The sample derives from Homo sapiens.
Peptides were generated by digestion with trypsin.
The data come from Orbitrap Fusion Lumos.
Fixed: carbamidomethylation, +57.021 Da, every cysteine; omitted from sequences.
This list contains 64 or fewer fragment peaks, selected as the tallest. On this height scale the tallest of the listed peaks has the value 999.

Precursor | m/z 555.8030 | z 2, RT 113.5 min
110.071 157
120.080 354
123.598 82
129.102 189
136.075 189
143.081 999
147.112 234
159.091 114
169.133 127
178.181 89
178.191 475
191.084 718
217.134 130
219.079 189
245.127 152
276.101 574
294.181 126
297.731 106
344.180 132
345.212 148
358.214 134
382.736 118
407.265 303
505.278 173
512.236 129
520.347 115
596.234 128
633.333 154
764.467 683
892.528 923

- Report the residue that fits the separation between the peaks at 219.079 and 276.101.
  A residue mass of 57.021, that of glycine (G), matches the observed gap of 57.022.

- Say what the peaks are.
  y(1)	147.112
y(3)	407.265
y(4)	520.347
y(6)	764.467
y(6)++	382.736
y(8)	892.528
b(2)	219.079
b(3)	276.101
y(1)-H2O	129.102
a(2)	191.084
PF-CO internal	217.134
PF internal	245.127
PFI internal	358.214
PFIF internal	505.278
imm(F)	120.080

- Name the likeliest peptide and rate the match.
  SMGAPFIFIK, 99%

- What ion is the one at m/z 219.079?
  m/z 219.079, ion b(2), the first 2 residues (SM), charge 1+.

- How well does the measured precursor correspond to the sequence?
  The error is -2.6 ppm relative to the theoretical m/z of 555.8044.